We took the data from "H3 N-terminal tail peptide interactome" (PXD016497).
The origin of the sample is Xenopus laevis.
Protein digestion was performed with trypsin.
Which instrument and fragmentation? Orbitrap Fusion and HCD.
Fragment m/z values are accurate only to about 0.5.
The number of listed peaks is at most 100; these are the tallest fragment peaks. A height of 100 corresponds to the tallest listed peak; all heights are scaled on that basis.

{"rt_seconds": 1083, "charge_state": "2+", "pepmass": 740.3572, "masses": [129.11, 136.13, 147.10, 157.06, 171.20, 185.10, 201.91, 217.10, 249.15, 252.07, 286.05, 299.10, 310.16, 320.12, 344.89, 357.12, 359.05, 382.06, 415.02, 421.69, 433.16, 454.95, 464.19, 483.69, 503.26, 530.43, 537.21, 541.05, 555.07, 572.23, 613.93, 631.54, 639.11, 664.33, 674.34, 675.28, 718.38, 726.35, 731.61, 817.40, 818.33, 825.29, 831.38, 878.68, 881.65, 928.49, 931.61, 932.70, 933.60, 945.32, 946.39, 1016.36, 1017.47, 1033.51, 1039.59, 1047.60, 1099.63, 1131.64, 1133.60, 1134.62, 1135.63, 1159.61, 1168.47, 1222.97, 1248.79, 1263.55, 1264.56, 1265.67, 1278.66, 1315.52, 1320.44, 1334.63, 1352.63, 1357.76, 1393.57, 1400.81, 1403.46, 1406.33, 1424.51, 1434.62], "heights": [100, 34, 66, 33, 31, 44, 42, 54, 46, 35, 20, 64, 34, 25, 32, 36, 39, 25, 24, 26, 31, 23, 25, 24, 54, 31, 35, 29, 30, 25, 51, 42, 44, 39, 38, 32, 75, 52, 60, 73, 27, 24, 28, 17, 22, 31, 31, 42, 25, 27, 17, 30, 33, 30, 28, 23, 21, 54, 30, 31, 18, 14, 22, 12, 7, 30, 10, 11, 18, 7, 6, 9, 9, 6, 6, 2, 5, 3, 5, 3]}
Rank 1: SGGFDAQVSQEQVK (confidence 0.99)
Modified residues: none
Share of listed intensity explained: 26%
Bonds covered: 7 of 13
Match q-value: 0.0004
From protein: Uncharacterized protein NKAPD1 isoform X1 (nkapd1.S, A0A310TM09)
Protein positions: 79-92
Species: Xenopus laevis
Residues whose order the peaks leave open: S1-G3, A6-Q7, S9-Q10, E11-V13
Identified fragments:
129.11,y1-H2O
718.38,y6
817.40,y7
147.10,y1
731.61,parent-H2O^2
503.26,y4
1131.64,y10
1016.36,y9
831.38,b9-H2O
818.33,y7 iso1
464.19,b5
1278.66,y11
1315.52,b13-H2O